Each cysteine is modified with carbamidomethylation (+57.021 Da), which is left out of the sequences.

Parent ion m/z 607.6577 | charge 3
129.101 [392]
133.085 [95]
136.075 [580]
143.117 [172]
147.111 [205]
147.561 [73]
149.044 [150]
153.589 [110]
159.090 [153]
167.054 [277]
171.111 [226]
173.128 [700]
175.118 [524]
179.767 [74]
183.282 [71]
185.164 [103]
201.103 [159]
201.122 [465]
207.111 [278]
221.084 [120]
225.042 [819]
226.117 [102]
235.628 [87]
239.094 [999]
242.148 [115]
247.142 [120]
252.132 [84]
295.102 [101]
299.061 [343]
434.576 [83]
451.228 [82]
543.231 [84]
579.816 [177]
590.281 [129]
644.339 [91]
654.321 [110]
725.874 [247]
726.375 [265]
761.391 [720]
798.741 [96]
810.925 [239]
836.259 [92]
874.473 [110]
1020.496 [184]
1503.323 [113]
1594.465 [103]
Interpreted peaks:
175.118	y1 +R
874.473	y8
579.816	y10 2+ +QR
644.339	y11 2+ +E
725.874	y12 2+ +Y
761.391	y13 2+ +A
810.925	y14 2+ +V
201.122	b2 +SL
173.128	a2
136.075	immonium Y
726.375	y12 2+ isotope
Best hit: SLVAYEQRPAVVAFDR (prob. 0.90)
Mods: none
Elemental formula: C82H129N23O24
Theoretical neutral mass: 1819.9581 Da
Explained intensity: 39%
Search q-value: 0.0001
Species: Nitrospira moscoviensis
Neutral mass: 1819.951 Da

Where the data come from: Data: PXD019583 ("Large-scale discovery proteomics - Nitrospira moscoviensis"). The biological source of the sample is Nitrospira moscoviensis. Conditions of this sample: run type: fraction series; strain: M-1; genome: NZ_CP011801.1; material: cells; medium: NOB mineral salts medium with nitrite; setting: membrane bioreactor, steady state; extract: soluble protein fraction, high pH reversed-phase fractionated; fraction: high pH fraction 4. The proteins were cleaved with trypsin. Source instrument: Q Exactive.